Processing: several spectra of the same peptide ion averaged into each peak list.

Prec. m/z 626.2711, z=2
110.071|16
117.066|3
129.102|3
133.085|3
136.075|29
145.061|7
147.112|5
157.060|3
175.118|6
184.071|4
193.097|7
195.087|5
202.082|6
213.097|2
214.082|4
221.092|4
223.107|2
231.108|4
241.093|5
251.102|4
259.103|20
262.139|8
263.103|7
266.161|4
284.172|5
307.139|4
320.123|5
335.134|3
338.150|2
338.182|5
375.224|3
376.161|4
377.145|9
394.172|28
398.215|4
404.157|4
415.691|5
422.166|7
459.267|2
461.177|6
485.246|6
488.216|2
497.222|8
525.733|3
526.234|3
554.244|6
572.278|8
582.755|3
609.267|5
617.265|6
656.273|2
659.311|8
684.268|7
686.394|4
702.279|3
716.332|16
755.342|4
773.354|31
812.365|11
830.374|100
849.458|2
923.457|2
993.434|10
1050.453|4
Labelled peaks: 147.112 is y1, 284.172 is y2, 398.215 is y4, 485.246 is y5, 572.278 is y6, 659.311 is y7, 716.332 is y8, 773.354 is y9, 830.374 is y10, 415.691 is y10^2+, 993.434 is y11, 497.222 is y11^2+, 1050.453 is y12, 525.733 is y12^2+, 554.244 is y13^2+, 582.755 is y14^2+, 145.061 is b2, 202.082 is b3, 259.103 is b4, 422.166 is b5, 129.102 is y1-18, 266.161 is y2-18, 755.342 is y9-18, 812.365 is y10-18, 488.216 is y11-18^2+, 184.071 is b3-18, 241.093 is b4-18, 404.157 is b5-18, 461.177 is b6-18, 117.066 is a2, 231.108 is a4, 394.172 is a5, 617.265 is prec-18^2+, 193.097 is internal GY-28, 195.087 is internal GH, 221.092 is internal GY, 335.134 is internal GGGY, 110.071 is imm(H), 136.075 is imm(Y), 526.234 is y12^2+ M+1
Candidates, best first: {"SGGGYGGGSSSGGHK": 0.99}
Modified residues: none
Elemental formula: C49H74N18O21
Calculated monoisotopic mass: 1250.5276 Da
Share of listed intensity explained: 81%
Backbone bonds with an ion: 13 of 14

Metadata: The analysed material came from Homo sapiens. The fragments were produced by HCD.